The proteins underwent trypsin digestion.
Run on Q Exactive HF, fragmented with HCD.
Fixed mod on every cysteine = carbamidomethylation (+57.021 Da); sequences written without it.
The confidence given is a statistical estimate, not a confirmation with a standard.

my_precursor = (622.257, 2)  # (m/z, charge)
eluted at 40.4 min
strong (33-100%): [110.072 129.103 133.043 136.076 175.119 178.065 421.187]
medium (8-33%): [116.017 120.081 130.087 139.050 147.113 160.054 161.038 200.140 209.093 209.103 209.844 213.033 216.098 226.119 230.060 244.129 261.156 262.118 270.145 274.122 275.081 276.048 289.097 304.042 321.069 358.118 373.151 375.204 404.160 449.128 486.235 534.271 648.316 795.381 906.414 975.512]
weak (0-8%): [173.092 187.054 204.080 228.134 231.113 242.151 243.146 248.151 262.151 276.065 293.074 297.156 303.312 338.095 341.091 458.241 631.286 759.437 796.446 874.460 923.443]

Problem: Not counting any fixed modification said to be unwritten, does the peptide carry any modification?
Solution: No.

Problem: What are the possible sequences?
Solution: CCQFNLCNK, almost certain

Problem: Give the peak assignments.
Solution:
ion	m/z
imm. F	120.081
y1-H2O	129.103
y1-NH3	130.087
a1	133.043
y1	147.113
y2-H2O	243.146
y2-NH3	244.129
y2	261.156
a2	293.074
b2	321.069
FNL internal	375.204
y3-NH3	404.160
y3	421.187
b3	449.128
y4	534.271
y5-NH3	631.286
y5	648.316
y6	795.381
y7-NH3	906.414
y7	923.443

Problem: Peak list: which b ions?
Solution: b2 and b3.

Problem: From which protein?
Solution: CD59A glycoprotein (Cd59a, O55186), residues 87 to 95.